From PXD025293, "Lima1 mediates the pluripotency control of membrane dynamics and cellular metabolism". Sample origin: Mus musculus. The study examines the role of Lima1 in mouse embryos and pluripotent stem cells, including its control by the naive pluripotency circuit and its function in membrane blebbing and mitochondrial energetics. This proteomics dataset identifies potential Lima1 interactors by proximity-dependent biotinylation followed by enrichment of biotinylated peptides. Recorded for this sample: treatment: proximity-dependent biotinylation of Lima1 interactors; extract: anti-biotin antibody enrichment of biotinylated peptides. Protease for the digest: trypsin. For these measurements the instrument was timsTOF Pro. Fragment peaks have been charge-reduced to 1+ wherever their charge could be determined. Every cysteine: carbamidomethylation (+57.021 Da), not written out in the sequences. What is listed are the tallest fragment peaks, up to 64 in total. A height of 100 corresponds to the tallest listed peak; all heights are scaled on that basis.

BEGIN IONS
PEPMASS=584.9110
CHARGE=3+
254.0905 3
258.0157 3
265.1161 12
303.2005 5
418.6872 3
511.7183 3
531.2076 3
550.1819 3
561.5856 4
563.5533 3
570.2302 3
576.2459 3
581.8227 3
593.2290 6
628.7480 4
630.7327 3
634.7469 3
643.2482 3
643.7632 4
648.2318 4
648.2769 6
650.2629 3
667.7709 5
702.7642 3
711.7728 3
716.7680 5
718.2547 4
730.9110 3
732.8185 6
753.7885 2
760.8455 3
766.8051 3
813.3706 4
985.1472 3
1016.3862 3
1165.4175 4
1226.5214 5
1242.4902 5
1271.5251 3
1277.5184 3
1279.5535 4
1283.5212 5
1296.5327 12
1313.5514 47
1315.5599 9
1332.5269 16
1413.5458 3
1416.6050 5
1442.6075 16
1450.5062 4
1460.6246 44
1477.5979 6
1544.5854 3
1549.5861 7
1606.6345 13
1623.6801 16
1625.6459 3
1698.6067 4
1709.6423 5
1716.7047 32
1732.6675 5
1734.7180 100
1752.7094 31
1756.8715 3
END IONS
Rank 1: EYFSWEGTFQHVGK with a calcium ion in place of two protons (+37.947 Da) (unlocalised)
Certainty: 80%
Neutral mass: 1751.711 Da
Fragment matches: 303.2005 -> y3; 1226.5214 -> y10; 1313.5514 -> y11; 1460.6246 -> y12; 1623.6801 -> y13; 1549.5861 -> b12; 1606.6345 -> b13; 511.7183 -> y9-H2O 2+; 1296.5327 -> y11-NH3; 648.2769 -> y11-H2O 2+; 1442.6075 -> y12-H2O; 716.7680 -> b11-H2O 2+; 265.1161 -> a2